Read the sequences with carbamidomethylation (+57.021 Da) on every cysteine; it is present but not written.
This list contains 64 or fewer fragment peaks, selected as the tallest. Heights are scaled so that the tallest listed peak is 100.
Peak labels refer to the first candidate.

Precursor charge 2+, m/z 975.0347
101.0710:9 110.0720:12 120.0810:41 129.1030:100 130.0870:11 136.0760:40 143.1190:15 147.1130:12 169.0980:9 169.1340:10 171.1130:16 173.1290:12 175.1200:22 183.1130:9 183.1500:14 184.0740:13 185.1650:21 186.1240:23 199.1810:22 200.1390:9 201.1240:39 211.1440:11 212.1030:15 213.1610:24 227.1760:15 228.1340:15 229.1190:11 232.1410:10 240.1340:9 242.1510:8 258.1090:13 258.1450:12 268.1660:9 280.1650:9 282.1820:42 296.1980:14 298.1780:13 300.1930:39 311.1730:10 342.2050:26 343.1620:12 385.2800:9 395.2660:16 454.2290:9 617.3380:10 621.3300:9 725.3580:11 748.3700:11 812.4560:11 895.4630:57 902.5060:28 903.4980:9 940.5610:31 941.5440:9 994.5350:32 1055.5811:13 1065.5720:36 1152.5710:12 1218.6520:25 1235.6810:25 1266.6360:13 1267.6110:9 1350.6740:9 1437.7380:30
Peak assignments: 895.4630 y8, 282.1820 b3-18, 136.0760 imm(Y), 300.1930 b3, 1065.5720 y10, 994.5350 y9, 1437.7380 y14, 1235.6810 y12, 1218.6520 y12-17, 213.1610 b2, 175.1200 y1, 185.1650 a2, 395.2660 b4-18, 228.1340 internal AVG, 725.3580 y6, 242.1510 internal GLA
Top candidate: VLSLVSDGLAVGLNYATTR (0.99)
Mods: none | Precursor error: -4.2 ppm | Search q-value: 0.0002 | Precursor neutral mass: 1948.055 Da

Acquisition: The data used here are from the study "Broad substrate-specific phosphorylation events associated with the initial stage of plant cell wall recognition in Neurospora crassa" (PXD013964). The sample under study is from Neurospora crassa. The proteins were cleaved with trypsin. The mass spectrometer was Q Exactive.